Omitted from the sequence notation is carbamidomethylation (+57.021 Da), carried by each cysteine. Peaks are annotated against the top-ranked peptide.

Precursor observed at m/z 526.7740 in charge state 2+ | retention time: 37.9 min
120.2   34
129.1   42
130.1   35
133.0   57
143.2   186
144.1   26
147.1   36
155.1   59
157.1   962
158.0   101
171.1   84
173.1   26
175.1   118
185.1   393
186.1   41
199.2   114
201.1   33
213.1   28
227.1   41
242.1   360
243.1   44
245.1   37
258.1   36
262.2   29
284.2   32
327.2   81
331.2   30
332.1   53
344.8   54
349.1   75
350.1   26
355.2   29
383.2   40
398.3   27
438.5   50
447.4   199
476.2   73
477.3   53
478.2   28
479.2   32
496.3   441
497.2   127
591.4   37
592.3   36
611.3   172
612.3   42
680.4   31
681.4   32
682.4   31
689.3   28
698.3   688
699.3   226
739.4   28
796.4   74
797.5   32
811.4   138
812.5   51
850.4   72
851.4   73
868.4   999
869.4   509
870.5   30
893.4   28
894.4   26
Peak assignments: y1 +R = 175.1, y2 +S = 262.2, y3 +S = 349.1, y4 +F = 496.3, y5 +N[Deamidated] = 611.3, y6 +S = 698.3, y7 +L = 811.4, y8 +G = 868.4, b2 +AL = 185.1, b3 +G = 242.1, b4 +L = 355.2, y2-NH3 = 245.1, y3-H2O = 331.2, y3-NH3 = 332.1, y4-NH3 = 479.2, y6-H2O = 680.4, y8-NH3 = 851.4, a4 = 327.2, a2 or y1-H2O = 157.1, imm F = 120.2, y4+i = 497.2, y5+i = 612.3, y6+i = 699.3, y7+i = 812.5, y8+i = 869.4
Candidate sequences:
#1 ALGLSN[Deamidated]FSSR: 99%
Mods: deamidation on N6; Formula: C45H73N13O16; Error: +3.4 ppm; Bond coverage: 8 of 9; Measured neutral mass: 1051.533 Da; Order taken from the database: A1-L2

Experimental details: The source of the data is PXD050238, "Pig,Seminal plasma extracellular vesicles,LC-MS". Sample species: Sus scrofa domesticus. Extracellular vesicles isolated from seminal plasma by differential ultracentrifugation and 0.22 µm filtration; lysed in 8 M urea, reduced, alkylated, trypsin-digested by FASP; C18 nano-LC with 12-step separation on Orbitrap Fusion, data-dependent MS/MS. Recorded for this sample: strain: Yorkshire; material: seminal plasma extracellular vesicles; extract: ultracentrifugation-isolated vesicles, urea lysis, FASP trypsin digest. The proteins were cleaved with trypsin. Peptides were fragmented with HCD and the spectra were recorded on Orbitrap Fusion. Expect fragment mass errors of up to 0.5 m/z.